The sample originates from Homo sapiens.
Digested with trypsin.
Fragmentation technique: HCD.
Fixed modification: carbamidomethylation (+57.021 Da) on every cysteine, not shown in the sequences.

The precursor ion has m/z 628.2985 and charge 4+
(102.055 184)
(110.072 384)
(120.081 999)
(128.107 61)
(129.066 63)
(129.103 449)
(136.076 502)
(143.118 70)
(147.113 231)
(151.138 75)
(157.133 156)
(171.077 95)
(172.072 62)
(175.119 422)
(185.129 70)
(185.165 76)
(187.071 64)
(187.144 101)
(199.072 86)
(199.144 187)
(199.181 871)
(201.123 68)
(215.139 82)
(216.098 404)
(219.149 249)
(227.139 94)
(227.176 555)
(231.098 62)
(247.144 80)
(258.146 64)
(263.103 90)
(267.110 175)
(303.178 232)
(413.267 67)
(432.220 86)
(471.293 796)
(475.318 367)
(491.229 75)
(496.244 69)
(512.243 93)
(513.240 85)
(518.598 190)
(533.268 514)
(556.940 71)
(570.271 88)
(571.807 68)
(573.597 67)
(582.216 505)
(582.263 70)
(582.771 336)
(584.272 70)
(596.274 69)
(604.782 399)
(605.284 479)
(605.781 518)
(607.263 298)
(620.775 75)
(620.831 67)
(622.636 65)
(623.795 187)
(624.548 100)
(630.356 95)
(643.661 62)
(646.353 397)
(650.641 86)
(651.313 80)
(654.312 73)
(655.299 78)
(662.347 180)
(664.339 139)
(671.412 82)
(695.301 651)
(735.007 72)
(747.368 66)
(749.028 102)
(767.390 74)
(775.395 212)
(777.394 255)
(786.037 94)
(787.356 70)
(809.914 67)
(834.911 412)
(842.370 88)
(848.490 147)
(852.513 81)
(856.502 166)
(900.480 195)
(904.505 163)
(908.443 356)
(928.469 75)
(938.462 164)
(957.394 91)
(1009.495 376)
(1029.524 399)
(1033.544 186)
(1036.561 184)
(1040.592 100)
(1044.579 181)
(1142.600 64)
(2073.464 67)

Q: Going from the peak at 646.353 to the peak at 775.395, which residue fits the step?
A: The distance between the peaks is 129.042, which fits the residue mass of glutamate (E), 129.043.

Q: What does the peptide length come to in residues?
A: 20 residues long.

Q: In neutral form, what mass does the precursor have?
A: 2509.165 Da, the result of (m/z minus 1.00728) times 4.

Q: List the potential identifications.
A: HQ(deam)EGEIFDTEKEKYEITEQR
ID confidence: 0.99
Lower-ranked matches: n/a

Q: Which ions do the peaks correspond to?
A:
ion	m/z
imm E	102.055
imm H	110.072
imm F	120.081
imm Y	136.076
y1	175.119
b2	267.110
y2	303.178
y3	432.220
y12^3	518.598
y4	533.268
y13^3	556.940
b5	582.216
prec-18^4	623.795
y15^3	643.661
y5	646.353
y10^2	662.347
b6	695.301
y6	775.395
y12^2	777.394
y13^2	834.911
b7	842.370
y14^2	908.443
y7	938.462
b8	957.394

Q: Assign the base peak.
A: The ion at m/z 120.081 is imm F, corresponding to the immonium ion of phenylalanine.

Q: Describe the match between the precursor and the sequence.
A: m/z calculated: 628.2975. Resulting error: +1.6 ppm.

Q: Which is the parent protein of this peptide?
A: Large ribosomal subunit protein eL6 (RPL6, Q02878), residues 227 to 246.